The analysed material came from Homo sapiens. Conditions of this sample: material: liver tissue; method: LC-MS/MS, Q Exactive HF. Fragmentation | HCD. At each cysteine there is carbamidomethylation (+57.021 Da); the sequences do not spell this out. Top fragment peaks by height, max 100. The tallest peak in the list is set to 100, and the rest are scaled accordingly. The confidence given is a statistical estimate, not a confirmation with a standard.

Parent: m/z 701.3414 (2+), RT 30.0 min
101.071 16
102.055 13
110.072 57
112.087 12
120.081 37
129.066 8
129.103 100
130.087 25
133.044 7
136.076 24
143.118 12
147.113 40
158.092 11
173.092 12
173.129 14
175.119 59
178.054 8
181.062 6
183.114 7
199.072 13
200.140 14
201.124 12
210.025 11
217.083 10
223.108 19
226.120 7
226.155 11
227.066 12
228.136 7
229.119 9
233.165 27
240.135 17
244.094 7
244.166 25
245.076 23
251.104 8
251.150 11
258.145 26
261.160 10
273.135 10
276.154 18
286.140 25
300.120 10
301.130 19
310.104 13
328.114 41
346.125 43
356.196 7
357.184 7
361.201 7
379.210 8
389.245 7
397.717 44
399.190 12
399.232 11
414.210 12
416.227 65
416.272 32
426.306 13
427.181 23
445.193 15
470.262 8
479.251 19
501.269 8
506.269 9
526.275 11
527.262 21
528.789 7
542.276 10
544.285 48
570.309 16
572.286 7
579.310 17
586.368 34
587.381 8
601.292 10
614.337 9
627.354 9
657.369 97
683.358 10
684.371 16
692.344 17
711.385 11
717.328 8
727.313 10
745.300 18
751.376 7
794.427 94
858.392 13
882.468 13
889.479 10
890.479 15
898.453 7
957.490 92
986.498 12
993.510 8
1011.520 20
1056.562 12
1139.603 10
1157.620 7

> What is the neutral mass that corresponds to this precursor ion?
Take the m/z, subtract 1.00728, multiply what remains by 2, and you get 1400.668 Da.

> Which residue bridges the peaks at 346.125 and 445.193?
Difference 99.068, in line with valine (V) (residue mass 99.068).

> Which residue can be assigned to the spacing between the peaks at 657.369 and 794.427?
The observed gap, 137.058, agrees with the residue mass of histidine (H), 137.059.

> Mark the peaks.
- y1, 175.119
- y4, 416.227
- y5, 544.285
- y6, 657.369
- y7, 794.427
- y7^2, 397.717
- y8, 957.490
- y8^2, 479.251
- y9, 1056.562
- y9^2, 528.789
- y10, 1157.620
- y10^2, 579.310
- b2, 245.076
- b3, 346.125
- b4, 445.193
- b7, 858.392
- y1-NH3, 158.092
- y5-H2O, 526.275
- y5-NH3, 527.262
- y10-H2O, 1139.603
- y10-H2O^2, 570.309
- b2-H2O, 227.066
- b3-H2O, 328.114
- b4-H2O, 427.181
- b6-H2O, 727.313
- a1, 102.055
- a2, 217.083
- precursor-H2O^2, 692.344
- internal-TV-CO, 173.129
- internal-TV-H2O, 183.114
- internal-TV, 201.124
- internal-QP, 226.120
- internal-HL, 251.150
- internal-YH-CO, 273.135
- internal-YH, 301.130
- internal-HLQ, 379.210
- internal-YHLQ, 542.276
- immonium Q, 101.071
- immonium H, 110.072
- immonium R-NH3, 112.087
- immonium Y, 136.076

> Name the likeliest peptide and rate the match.
EDTVYHLQPSGR
Certainty: very strong, 99%

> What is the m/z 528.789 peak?
mz=528.789; ion=y9^2; description=the last 9 residues (VYHLQPSGR), charge 2+

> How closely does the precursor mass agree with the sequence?
The expected m/z is 701.3415, making the error -0.1 ppm.